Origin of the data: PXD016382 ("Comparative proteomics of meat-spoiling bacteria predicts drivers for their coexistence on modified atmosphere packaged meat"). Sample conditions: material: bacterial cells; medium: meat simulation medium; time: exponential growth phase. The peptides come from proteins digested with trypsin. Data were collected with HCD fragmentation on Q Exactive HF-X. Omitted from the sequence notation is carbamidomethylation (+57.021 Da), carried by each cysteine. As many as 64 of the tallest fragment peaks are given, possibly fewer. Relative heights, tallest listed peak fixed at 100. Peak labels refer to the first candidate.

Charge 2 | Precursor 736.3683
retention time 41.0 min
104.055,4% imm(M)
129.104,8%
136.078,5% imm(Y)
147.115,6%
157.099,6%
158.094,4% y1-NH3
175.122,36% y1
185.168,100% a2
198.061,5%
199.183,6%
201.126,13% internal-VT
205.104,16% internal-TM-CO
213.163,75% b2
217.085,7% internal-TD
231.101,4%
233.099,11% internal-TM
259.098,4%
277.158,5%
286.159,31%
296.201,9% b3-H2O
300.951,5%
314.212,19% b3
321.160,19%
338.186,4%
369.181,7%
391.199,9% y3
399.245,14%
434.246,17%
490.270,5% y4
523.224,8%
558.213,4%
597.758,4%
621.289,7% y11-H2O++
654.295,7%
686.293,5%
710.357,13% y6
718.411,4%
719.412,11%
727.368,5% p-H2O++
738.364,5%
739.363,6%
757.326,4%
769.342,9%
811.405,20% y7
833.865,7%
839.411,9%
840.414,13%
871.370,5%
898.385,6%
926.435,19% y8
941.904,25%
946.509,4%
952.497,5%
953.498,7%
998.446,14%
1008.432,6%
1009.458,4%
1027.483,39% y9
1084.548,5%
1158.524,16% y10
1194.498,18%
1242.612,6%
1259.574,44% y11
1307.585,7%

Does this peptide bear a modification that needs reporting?
No reportable modification.

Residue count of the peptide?
It contains 13 residues.

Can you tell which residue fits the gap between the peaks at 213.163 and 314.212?
Gap 101.049: threonine (T), residue mass 101.048.

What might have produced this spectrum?
IVTMTDTGYVSER (prob. 99%)
Likely co-fragmented peptide: VLISEETEIGEHNAYSCEK (3+), giving y1 147.115; y4 523.224; y5 686.293; y6 757.326; y7 871.370; y8 1008.432; y10 1194.498; y11 1307.585